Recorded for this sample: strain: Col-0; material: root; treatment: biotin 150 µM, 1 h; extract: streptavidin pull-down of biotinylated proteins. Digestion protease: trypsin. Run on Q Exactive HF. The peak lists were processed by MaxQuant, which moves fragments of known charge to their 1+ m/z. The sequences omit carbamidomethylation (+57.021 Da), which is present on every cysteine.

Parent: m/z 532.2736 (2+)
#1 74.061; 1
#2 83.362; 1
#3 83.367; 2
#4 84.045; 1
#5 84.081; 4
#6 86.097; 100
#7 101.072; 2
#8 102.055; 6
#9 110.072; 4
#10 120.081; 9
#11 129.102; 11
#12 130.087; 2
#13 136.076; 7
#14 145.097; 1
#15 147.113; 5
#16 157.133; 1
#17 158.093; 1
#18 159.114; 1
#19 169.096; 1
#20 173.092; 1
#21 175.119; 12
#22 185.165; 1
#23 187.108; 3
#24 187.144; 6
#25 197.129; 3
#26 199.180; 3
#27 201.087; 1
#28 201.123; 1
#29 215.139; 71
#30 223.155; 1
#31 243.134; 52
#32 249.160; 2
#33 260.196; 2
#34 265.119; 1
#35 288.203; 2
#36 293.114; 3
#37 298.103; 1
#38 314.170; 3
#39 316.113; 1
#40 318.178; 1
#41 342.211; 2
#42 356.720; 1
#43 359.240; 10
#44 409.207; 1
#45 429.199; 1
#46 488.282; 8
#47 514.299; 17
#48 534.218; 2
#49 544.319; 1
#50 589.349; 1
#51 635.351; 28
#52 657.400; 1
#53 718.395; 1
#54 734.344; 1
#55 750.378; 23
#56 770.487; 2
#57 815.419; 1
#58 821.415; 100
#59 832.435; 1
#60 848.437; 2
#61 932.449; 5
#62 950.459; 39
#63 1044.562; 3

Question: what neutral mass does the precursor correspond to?
The neutral mass is 1062.533 Da, from (m/z − 1.00728) × 2.

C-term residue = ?
R, arginine.

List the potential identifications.
IEADFEAIR
Estimated confidence: firm

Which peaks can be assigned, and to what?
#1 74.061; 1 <?>
#2 83.362; 1 <?>
#3 83.367; 2 <?>
#4 84.045; 1 <imm E-H2O>
#5 84.081; 4 <?>
#6 86.097; 100 <imm L/I>
#7 101.072; 2 <?>
#8 102.055; 6 <imm E>
#9 110.072; 4 <?>
#10 120.081; 9 <imm F>
#11 129.102; 11 <?>
#12 130.087; 2 <?>
#13 136.076; 7 <?>
#14 145.097; 1 <?>
#15 147.113; 5 <?>
#16 157.133; 1 <?>
#17 158.093; 1 <y1-NH3>
#18 159.114; 1 <?>
#19 169.096; 1 <?>
#20 173.092; 1 <internal-EA-CO>
#21 175.119; 12 <y1>
#22 185.165; 1 <?>
#23 187.108; 3 <?>
#24 187.144; 6 <?>
#25 197.129; 3 <?>
#26 199.180; 3 <?>
#27 201.087; 1 <internal-EA>
#28 201.123; 1 <?>
#29 215.139; 71 <a2>
#30 223.155; 1 <?>
#31 243.134; 52 <b2>
#32 249.160; 2 <?>
#33 260.196; 2 <?>
#34 265.119; 1 <?>
#35 288.203; 2 <y2>
#36 293.114; 3 <?>
#37 298.103; 1 <internal-EAD-H2O>
#38 314.170; 3 <b3>
#39 316.113; 1 <internal-EAD>
#40 318.178; 1 <y5^2>
#41 342.211; 2 <y3-NH3>
#42 356.720; 1 <?>
#43 359.240; 10 <y3>
#44 409.207; 1 <?>
#45 429.199; 1 <b4>
#46 488.282; 8 <y4>
#47 514.299; 17 <?>
#48 534.218; 2 <?>
#49 544.319; 1 <?>
#50 589.349; 1 <?>
#51 635.351; 28 <y5>
#52 657.400; 1 <?>
#53 718.395; 1 <?>
#54 734.344; 1 <?>
#55 750.378; 23 <y6>
#56 770.487; 2 <?>
#57 815.419; 1 <?>
#58 821.415; 100 <y7>
#59 832.435; 1 <?>
#60 848.437; 2 <?>
#61 932.449; 5 <y8-H2O>
#62 950.459; 39 <y8>
#63 1044.562; 3 <?>

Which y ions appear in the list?
y1, y2, y3, y4, y5, y6, y7 and y8.

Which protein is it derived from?
SWI/SNF complex subunit SWI3D (SWI3D, Q8VY05), residues 130 to 138 (other genes whose proteins hold it: 2).

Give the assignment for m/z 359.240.
The annotation at m/z 359.240 is y3, which stands for the last 3 residues (AIR), charge 1+.